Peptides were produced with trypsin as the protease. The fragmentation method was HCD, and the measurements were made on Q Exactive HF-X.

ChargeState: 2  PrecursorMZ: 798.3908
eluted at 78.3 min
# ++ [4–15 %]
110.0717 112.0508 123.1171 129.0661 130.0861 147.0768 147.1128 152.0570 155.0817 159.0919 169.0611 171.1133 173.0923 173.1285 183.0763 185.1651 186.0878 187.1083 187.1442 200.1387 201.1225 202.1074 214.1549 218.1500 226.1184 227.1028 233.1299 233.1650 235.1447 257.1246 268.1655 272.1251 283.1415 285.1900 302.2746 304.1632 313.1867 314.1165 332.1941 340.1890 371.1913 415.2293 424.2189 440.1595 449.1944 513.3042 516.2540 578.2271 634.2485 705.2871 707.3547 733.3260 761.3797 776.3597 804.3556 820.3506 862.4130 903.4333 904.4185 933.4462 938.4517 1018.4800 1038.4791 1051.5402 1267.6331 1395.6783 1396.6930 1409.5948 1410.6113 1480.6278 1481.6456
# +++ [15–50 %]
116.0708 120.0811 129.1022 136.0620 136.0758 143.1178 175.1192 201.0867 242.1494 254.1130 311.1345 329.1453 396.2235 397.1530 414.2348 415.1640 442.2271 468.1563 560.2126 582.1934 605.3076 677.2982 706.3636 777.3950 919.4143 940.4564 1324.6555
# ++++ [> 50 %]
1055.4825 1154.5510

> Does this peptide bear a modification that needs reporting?
No, there is none to report.

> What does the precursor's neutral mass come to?
1594.767 Da, which is the difference m/z − 1.00728 multiplied by 2.

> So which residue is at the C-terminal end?
Arginine (R).

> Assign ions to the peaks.
y1 (175.1192); y2 (304.1632); y5 (605.3076); y7 (777.3950); y8 (940.4564); y9 (1055.4825); y10 (1154.5510); y11 (1267.6331); y12 (1324.6555); b2 (201.0867); b3 (272.1251); b4 (329.1453); b5 (442.2271); b2-H2O (183.0763); b3-H2O (254.1130); b4-H2O (311.1345); b5-H2O (424.2189); a2 (173.0923); a5 (414.2348); internal-AG (129.0661); internal-GI-CO (143.1178); internal-GI (171.1133); internal-AGI (242.1494); internal-AAGI (313.1867); imm(Y) (136.0758)

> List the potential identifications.
EAAGIVDYATGMLER
Probability correct: 99%

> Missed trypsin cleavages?
None present.

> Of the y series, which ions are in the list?
y1, y2, y5, y7, y8, y9, y10, y11 and y12.

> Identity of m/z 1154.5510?
The ion y10 gives the peak at m/z 1154.5510; it corresponds to the last 10 residues (VDYATGMLER), charge 1+.